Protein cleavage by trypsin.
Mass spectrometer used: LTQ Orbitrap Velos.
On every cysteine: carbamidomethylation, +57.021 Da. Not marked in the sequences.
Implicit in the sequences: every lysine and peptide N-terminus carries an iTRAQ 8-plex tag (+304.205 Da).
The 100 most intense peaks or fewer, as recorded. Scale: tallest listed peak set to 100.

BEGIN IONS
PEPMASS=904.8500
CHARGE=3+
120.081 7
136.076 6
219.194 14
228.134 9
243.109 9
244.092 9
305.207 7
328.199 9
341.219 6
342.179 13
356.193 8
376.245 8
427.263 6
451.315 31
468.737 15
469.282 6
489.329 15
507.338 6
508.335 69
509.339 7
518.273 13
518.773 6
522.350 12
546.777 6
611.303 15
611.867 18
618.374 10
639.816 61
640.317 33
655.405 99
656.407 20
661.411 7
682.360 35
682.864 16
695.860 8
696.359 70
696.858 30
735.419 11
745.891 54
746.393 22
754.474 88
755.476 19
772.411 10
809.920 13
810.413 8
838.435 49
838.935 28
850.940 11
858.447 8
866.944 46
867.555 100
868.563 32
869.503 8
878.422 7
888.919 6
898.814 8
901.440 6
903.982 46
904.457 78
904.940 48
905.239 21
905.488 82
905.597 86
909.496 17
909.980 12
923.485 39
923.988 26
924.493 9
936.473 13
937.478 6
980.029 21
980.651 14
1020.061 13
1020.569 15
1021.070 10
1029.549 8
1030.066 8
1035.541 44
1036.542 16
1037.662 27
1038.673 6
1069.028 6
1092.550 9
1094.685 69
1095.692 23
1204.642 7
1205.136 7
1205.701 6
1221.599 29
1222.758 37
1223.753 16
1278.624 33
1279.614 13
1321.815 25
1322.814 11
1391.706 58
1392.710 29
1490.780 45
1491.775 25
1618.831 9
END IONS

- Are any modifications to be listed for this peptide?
  Yes, namely oxidation on M6.

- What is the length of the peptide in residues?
  It has 21 residues.

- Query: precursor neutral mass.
  Neutral mass = 3 × (m/z − 1.00728) = 2711.528 Da.

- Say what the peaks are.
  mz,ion
867.555,y5
655.405,y3
754.474,y4
1094.685,y8
508.335,y2
1391.706,b11
1490.780,b12
1035.541,b7
1222.758,y9
1278.624,b10
868.563,y5 iso1
451.315,y1
1392.710,b11 iso1
1221.599,b9
1037.662,y7
1491.775,b12 iso1
1321.815,y10
1095.692,y8 iso1
656.407,y3 iso1
755.476,y4 iso1
611.867,y9++
1223.753,y9 iso1
1036.542,b7 iso1
489.329,b2
980.651,y6
936.473,b6
1322.814,y10 iso1
618.374,b3
772.411,b5-NH3
1092.550,b8
1618.831,b13
228.134,int. VQ
244.092,int. GEG
243.109,int. QGG
376.245,b1
356.193,int. QGGI
509.339,y2 iso1
661.411,y10++
341.219,int. IVQ
1205.701,y9-NH3
937.478,b6 iso1
1038.673,y7 iso1

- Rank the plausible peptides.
  AIEGNM[Oxidation]VGEGIVQGGIIVFGK
Chance of being right: 99%

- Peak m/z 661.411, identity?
  Peak m/z 661.411 -> y10++: the last 10 residues (VQGGIIVFGK), charge 2+.

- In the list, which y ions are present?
  y1, y2, y3, y4, y5, y6, y7, y8, y9 and y10.

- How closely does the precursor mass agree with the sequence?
  Taking 904.8453 as the calculated m/z, the error equals +5.2 ppm.